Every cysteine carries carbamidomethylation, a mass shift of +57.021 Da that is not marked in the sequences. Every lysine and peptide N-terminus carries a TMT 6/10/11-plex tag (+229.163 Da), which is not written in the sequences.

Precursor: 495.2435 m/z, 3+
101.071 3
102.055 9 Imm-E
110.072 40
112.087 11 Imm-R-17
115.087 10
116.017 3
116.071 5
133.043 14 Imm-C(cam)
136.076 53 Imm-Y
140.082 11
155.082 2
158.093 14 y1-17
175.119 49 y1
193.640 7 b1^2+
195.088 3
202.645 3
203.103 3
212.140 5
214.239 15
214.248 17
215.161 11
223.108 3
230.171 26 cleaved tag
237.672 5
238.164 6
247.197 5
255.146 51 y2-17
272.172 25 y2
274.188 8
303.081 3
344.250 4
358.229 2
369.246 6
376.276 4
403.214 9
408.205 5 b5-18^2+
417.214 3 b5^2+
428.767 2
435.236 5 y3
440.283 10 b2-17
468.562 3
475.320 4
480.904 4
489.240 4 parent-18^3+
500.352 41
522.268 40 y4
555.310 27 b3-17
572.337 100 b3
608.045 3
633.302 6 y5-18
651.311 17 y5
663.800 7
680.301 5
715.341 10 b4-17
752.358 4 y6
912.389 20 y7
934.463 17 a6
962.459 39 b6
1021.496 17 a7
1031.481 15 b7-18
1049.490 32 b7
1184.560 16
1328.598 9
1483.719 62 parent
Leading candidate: RADCTESYPR [firm, 99%]
Modified residues: only the fixed ones
Molecular formula: C58[13C]4H99N18[15N]O21S
Mass error: -0.1 ppm
Explained intensity: 71%

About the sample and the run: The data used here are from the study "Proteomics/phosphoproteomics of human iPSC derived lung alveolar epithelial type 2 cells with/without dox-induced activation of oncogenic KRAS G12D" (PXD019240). organism=Homo sapiens. The sample: strain: iPSC line with NKX2-1 GFP and SFTPC tdTomato reporters; material: iPSC-derived alveolar epithelial type 2 cells; genotype: doxycycline-inducible KRAS G12D in AAVS1; extract: whole proteome; tmt mix: doxycycline vs vehicle. Digestion enzyme: trypsin. For these measurements the instrument was Q Exactive HF-X. These are deconvoluted peaks, so an ion of higher charge, the precursor included, can appear at its 1+ m/z.